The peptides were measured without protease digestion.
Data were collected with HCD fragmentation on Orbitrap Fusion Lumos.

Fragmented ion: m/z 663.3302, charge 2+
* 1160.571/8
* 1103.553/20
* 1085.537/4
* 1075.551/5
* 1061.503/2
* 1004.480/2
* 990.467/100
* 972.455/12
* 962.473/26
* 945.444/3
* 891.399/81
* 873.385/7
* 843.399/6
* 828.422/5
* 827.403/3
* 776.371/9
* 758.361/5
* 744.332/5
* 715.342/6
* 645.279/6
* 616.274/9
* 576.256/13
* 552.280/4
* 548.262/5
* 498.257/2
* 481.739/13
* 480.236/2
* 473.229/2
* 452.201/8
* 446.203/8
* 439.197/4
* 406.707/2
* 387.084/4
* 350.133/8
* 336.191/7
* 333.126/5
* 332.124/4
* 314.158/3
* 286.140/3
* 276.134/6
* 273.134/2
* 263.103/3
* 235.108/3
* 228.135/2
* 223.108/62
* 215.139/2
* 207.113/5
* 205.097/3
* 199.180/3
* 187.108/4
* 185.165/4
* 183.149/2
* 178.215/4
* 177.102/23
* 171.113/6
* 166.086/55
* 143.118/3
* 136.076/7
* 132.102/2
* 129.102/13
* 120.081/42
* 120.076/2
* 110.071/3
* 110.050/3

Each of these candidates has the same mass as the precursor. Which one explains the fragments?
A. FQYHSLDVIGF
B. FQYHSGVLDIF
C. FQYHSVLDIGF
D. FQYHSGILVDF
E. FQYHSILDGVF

Choice A, FQYHSLDVIGF.

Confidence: 95%
Labelled peaks: 110.071 = immonium H, 120.081 = immonium F, 136.076 = immonium Y, 143.118 = int. IG-CO, 166.086 = y1, 171.113 = int. IG, 205.097 = y2-H2O, 223.108 = y2, 276.134 = b2, 336.191 = y3, 439.197 = b3, 446.203 = b7^2, 548.262 = a4, 552.280 = b9^2, 576.256 = b4, 645.279 = b5-H2O, 758.361 = b6-H2O, 776.371 = b6, 873.385 = b7-H2O, 891.399 = b7, 962.473 = a8, 972.455 = b8-H2O, 990.467 = b8, 1075.551 = a9, 1085.537 = b9-H2O, 1103.553 = b9, 1160.571 = b10